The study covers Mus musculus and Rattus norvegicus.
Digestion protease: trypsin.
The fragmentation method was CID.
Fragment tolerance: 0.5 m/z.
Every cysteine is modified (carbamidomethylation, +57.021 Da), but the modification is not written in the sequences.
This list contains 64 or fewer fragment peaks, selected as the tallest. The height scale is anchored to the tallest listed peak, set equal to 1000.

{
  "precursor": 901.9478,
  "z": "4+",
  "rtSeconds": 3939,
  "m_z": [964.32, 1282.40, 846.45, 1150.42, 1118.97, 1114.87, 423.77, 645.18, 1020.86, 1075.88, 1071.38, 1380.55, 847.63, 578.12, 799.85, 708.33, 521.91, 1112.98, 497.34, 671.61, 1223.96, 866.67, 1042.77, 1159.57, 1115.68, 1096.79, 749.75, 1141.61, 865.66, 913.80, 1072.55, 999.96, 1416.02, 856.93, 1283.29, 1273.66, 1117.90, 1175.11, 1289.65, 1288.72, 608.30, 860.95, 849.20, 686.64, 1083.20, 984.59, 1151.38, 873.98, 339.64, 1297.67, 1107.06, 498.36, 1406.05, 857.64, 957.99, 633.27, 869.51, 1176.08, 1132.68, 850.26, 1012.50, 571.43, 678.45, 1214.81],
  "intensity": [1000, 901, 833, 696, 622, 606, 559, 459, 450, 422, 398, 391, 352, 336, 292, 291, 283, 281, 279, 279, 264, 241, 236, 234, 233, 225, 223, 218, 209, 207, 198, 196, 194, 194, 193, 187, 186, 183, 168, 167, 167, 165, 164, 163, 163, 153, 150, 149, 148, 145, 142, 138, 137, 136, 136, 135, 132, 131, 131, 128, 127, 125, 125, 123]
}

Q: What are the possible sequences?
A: {"NHEGGLSTSEFFASTLTLDNLGRDPVPAHQTHR": "99%"}

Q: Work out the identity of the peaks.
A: y17^2 964.32 | b24^2 1282.40 | y7 846.45 | y21^2 1150.42 | y31^3 1118.97 | y20^2 1114.87 | y7^2 423.77 | y18^2 1020.86 | y30^3 1075.88 | y19^2 1071.38 | b26^2 1380.55 | y7+i 847.63 | y9^2 521.91 | y22^2 1223.96 | y9 1042.77 | b11 1159.57 | y16^2 913.80 | b12-NH3 1289.65 | b6 608.30 | b10 1012.50 | y5 678.45

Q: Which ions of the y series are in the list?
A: y5, y7, y9, y16, y17, y18, y19, y20, y21, y22, y30 and y31.

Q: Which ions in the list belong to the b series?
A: b6, b10, b11, b24 and b26.

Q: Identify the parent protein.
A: Solute carrier organic anion transporter family member 3A1 (Slco3a1, Q8R3L5, Mus musculus), residues 658 to 690; the same sequence is also encoded elsewhere (other genes: 1).

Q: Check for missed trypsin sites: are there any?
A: Yes, 1: after R23.